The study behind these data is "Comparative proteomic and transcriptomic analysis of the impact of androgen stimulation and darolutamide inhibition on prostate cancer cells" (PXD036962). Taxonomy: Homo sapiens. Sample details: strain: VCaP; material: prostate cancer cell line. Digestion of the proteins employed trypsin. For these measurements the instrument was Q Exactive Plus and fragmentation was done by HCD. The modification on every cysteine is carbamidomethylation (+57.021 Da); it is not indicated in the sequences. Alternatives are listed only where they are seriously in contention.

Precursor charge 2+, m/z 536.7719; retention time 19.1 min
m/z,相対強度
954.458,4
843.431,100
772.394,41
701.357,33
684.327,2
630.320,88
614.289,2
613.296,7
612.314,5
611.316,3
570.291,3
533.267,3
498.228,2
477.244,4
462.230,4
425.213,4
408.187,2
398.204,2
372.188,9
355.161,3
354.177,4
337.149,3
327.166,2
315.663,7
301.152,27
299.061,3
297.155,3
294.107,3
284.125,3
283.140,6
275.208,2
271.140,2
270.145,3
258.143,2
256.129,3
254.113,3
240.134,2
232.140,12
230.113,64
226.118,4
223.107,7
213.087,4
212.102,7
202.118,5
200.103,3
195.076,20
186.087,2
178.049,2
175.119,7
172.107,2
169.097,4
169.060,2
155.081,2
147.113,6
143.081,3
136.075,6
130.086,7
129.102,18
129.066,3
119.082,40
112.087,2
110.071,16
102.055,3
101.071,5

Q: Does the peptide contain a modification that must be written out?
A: No, nothing to report.

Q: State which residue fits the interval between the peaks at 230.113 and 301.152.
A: The difference is 71.039, which corresponds to alanine (A), residue mass 71.037.

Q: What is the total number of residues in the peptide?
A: Peptide length = 11 residues.

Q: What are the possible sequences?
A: TQAAAPATEGR
Confidence: confident

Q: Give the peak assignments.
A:
175.119	y1
232.140	y2
462.230	y4
533.267	y5
630.320	y6
315.663	y6++
701.357	y7
772.394	y8
843.431	y9
230.113	b2
301.152	b3
372.188	b4
611.316	b7
612.314	y6-H2O
613.296	y6-NH3
684.327	y7-NH3
954.458	y10-NH3
477.244	y10-H2O++
212.102	b2-H2O
213.087	b2-NH3
283.140	b3-H2O
284.125	b3-NH3
354.177	b4-H2O
355.161	b4-NH3
425.213	b5-H2O
202.118	a2
143.081	internal AA
169.097	internal AP
172.107	internal QA-CO
200.103	internal QA
240.134	internal AAP
270.145	internal PAT
271.140	internal QAA
101.071	imm. Q
102.055	imm. E
112.087	imm. R-NH3

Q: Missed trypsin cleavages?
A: There are none.